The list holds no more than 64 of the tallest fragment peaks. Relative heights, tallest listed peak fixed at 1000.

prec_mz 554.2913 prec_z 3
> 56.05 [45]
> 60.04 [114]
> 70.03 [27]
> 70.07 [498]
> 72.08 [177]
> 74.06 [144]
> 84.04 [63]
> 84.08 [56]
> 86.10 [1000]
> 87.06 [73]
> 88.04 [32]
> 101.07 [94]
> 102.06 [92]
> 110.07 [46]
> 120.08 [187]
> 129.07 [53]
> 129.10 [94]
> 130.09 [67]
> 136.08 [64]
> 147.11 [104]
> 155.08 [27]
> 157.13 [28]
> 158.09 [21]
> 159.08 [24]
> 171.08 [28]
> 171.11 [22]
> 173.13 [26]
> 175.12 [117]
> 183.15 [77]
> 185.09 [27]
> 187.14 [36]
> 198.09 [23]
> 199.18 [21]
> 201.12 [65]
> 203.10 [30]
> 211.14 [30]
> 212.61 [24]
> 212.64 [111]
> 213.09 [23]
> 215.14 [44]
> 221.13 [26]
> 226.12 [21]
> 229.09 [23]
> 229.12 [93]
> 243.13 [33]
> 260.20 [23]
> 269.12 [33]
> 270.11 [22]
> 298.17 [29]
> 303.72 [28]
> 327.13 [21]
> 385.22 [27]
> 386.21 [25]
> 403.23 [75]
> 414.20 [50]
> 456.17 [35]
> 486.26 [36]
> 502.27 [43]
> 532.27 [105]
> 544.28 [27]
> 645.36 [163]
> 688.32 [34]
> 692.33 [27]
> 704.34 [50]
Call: RDITSDNTLIEVER 99%
Mods: none | Molecular formula: C68H117N21O27 | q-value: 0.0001 | Protein match: Cell surface protein (FTRO_0010670, A0A3F3GY07) | Neutral mass: 1659.852 Da | Residues the ladder does not order: R1-I3, T4-D6, N7-L9, V12-E13
Labelled peaks:
immonium S: 60.04
immonium V: 72.08
immonium T: 74.06
immonium E-H2O: 84.04
immonium L/I: 86.10
immonium N: 87.06
immonium D: 88.04
immonium E: 102.06
y1-NH3: 158.09
y1: 175.12
b3: 385.22
y3-NH3: 386.21
y3: 403.23
y4: 532.27
y5: 645.36
b6: 688.32

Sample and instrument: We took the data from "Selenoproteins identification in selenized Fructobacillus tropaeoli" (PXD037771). Sample source (organism): Fructobacillus tropaeoli. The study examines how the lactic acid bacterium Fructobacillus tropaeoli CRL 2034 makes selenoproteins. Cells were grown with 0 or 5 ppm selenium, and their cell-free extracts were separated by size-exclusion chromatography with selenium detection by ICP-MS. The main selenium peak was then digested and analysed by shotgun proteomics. The sample: strain: CRL 2034; material: cell-free extract; medium: MRSf; time: 24 h growth; extract: size-exclusion chromatography selenium peak fraction, trypsin digest. The peptides come from proteins digested with trypsin. Instrument: Q Exactive HF (fragmentation by HCD).